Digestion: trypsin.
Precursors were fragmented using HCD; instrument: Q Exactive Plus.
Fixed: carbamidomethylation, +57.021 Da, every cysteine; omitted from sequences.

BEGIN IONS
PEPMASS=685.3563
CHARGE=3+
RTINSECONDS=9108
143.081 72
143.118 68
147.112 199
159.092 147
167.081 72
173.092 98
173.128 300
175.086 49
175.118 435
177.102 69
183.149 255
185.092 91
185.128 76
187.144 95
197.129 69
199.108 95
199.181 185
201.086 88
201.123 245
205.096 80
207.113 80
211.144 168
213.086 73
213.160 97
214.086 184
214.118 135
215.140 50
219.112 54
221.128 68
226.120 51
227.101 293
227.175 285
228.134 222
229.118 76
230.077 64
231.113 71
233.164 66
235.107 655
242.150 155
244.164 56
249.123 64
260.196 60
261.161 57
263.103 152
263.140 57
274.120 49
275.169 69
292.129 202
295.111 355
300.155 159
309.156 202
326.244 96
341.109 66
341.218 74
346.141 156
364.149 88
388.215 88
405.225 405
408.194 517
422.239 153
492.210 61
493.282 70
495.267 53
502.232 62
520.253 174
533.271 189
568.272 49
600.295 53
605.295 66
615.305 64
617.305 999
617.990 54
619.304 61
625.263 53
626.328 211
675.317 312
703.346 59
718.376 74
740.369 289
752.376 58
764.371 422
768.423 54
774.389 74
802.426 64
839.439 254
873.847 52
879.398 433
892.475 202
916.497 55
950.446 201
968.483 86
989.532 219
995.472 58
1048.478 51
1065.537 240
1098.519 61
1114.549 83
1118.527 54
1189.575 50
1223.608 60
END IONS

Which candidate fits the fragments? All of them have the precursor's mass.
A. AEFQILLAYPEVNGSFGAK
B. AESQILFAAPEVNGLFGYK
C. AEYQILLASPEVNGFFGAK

Best fit: C

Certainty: almost certain
Annotation: 147.112 [y1], 275.169 [y3], 422.239 [y4], 626.328 [y6], 740.369 [y7], 839.439 [y8], 968.483 [y9], 1065.537 [y10], 533.271 [y10^2], 1223.608 [y12], 201.086 [b2], 364.149 [b3], 492.210 [b4], 605.295 [b5], 718.376 [b6], 989.532 [b9], 201.123 [y2-NH3], 568.272 [y11-NH3^2], 346.141 [b3-H2O], 173.092 [a2]